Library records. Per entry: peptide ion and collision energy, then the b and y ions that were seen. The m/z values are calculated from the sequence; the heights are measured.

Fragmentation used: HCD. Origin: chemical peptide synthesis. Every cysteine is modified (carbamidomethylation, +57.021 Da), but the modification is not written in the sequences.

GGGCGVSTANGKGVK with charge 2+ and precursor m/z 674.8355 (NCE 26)
147.11 11 y1
303.20 18 y3
332.10 15 b4
389.12 13 b5
488.19 26 b6
509.29 10 y11^2
589.30 27 y12^2
602.36 12 y6
617.81 17 y13^2
673.40 14 y7
774.45 20 y8
861.48 100 y9
960.55 14 y10
1017.57 34 y11
1202.56 9 b14

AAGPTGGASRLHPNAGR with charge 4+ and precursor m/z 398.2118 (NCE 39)
143.08 30 b2
175.12 25 y1
200.10 5 b3
232.14 6 y2
257.64 26 y5^2
303.18 17 y3
379.21 2 y11^3
398.20 5 b5
398.21 5 y12^3
417.22 44 y4
431.90 2 y13^3
460.76 2 y8^2
504.28 7 y9^2
514.27 83 y5
539.80 7 y10^2
568.31 27 y11^2
596.82 100 y12^2
644.33 3 b14^2
647.34 88 y13^2
651.33 27 y6
695.87 2 y14^2
764.42 16 y7

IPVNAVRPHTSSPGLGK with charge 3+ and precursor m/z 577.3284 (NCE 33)
147.11 6 y1
204.13 17 y2
211.14 10 b2
310.21 1 b3
317.22 4 y3
374.24 1 y4
424.26 1 b4
424.26 1 b8^2
471.29 17 y5
490.76 1 y10^2
543.31 1 b10^2
558.32 4 y6
568.81 4 y11^2
586.83 1 b11^2
618.35 13 y12^2
645.36 5 y7
653.86 15 y13^2
707.38 9 b14^2
710.89 100 y14^2
746.40 5 y8
760.42 55 y15^2
808.95 28 y16^2
980.52 5 y10

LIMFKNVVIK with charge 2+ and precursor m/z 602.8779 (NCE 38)
147.11 100 y1
227.18 98 b2
260.20 50 y2
350.74 5 y6^2
358.22 17 b3
359.27 20 y3
424.27 19 y7^2
458.33 14 y4
489.79 21 y8^2
546.34 11 y9^2
572.38 40 y5
633.38 6 b5
700.47 52 y6
747.42 24 b6
846.49 26 b7
847.54 63 y7
945.56 9 b8
978.58 64 y8
1091.66 3 y9

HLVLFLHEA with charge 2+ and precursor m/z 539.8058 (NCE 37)
219.10 3 y2
251.15 100 b2
350.22 22 b3
356.16 66 y3
430.76 9 b7^2
463.30 20 b4
469.24 12 y4
495.28 4 b8^2
610.37 57 b5
616.31 7 y5
723.46 49 b6
729.39 8 y6
828.46 10 y7
941.55 8 y8

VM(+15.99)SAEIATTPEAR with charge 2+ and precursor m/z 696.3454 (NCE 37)
175.12 25 y1
246.16 37 y2
247.11 34 b2
334.14 16 b3
405.18 7 b4
472.25 32 y4
534.22 6 b5
573.29 17 y11^2
573.30 17 y5
674.35 40 y6
745.38 100 y7
858.47 70 y8
987.51 49 y9
1058.55 25 y10
1145.58 95 y11

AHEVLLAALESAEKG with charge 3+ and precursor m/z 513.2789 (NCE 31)
202.61 1 y4^2
204.13 42 y2
209.10 10 b2
246.13 2 y5^2
275.65 1 b5^2
310.65 1 y6^2
332.19 6 b6^2
333.18 18 y3
338.15 16 b3
367.19 12 y7^2
367.71 28 b7^2
402.71 2 y8^2
403.23 19 b8^2
404.21 25 y4
437.21 34 b4
459.77 5 b9^2
491.25 92 y5
524.30 1 b10^2
550.30 70 b5
551.31 17 y11^2
567.81 1 b11^2
620.29 100 y6
663.38 65 b6
733.37 44 y7
734.42 86 b7
804.41 27 y8
805.46 90 b8
875.45 16 y9
918.54 6 b9
988.53 1 y10
1047.58 1 b10